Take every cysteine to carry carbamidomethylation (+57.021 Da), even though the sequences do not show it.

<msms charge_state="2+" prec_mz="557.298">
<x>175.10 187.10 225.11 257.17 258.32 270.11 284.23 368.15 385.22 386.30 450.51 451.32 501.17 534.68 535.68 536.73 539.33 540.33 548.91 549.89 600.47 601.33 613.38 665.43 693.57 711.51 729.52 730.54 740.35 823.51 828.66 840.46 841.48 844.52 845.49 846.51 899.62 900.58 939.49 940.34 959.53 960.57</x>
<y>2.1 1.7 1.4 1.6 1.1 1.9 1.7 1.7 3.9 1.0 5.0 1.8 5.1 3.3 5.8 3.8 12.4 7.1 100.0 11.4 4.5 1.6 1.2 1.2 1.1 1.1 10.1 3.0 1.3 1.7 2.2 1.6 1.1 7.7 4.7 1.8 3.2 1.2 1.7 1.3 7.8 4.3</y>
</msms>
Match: (+26)-KDDEVQVVR
Confidence: 80%
Other contenders: none found
Neutral mass: 1112.581 Da
Fragment assignments:
y1 +R: 175.10
y5: 600.47
y6 +E: 729.52
y7 +D: 844.52
y8 +D: 959.53
b3 +(+26)-KDD: 385.22
b7: 840.46
b8 +V: 939.49
b3 M+1: 386.30
y5 M+1: 601.33
y6 M+1: 730.54
y7 M+1: 845.49
b8 M+1: 940.34
y8 M+1: 960.57

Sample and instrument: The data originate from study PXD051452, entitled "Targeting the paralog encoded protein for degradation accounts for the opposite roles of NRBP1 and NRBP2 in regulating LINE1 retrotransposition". This sample is of Homo sapiens origin. Sample details: strain: MCF-7; material: cells; extract: immunoprecipitate, in-gel trypsin digest. Cleavage enzyme: trypsin. Fragments were measured at unit resolution, so match them within 0.5 m/z.